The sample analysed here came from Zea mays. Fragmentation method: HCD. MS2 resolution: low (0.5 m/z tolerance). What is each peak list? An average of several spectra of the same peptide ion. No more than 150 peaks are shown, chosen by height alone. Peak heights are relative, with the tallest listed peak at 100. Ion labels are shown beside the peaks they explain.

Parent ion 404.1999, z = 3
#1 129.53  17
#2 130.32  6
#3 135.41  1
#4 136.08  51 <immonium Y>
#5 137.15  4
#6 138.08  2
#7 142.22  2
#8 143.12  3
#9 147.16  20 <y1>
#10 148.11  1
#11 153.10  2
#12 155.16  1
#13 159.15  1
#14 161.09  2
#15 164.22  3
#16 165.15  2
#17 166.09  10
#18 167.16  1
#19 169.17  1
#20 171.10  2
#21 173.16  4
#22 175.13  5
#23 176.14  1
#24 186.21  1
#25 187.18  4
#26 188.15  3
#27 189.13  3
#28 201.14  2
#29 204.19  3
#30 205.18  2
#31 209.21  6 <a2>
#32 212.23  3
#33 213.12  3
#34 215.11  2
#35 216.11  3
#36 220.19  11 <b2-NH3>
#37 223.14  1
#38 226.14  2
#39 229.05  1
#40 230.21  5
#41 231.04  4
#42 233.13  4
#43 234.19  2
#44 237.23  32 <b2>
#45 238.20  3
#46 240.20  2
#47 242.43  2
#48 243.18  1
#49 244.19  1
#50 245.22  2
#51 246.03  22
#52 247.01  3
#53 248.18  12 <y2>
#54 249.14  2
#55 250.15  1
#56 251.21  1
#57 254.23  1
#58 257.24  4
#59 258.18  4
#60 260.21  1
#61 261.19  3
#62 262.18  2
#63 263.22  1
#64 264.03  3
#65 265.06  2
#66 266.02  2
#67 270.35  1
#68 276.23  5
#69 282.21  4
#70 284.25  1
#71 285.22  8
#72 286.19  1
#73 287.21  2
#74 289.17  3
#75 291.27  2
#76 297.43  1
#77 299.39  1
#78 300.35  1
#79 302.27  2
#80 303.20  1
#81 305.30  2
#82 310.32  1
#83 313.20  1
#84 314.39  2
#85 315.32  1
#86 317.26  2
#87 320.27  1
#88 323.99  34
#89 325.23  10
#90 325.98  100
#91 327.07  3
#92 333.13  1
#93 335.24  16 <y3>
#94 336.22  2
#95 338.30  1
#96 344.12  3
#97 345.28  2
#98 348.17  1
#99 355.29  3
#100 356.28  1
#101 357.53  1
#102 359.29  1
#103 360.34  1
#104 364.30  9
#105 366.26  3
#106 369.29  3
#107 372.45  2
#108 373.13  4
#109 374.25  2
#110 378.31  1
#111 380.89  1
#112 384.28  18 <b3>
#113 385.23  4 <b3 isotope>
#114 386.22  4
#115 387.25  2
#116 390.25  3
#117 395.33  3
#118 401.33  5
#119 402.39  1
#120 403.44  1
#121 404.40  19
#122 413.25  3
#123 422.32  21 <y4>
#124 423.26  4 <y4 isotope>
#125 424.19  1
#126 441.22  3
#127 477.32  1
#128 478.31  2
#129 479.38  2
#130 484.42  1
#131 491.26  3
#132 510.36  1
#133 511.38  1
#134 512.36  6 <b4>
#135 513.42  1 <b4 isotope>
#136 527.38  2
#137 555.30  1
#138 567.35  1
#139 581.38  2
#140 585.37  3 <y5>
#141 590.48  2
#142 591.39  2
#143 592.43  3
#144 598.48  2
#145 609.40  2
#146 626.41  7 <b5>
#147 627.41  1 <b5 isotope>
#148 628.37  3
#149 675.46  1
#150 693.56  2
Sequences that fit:
1. VHFQNYSSTK (0.99)
Modifications: none
Share of listed intensity explained: 30%
Protein: NAD(P)H-quinone oxidoreductase subunit 5, chloroplastic (ndhF, P46620)
Taxon: Zea mays
Order not fixed by the main ion series: V1-H2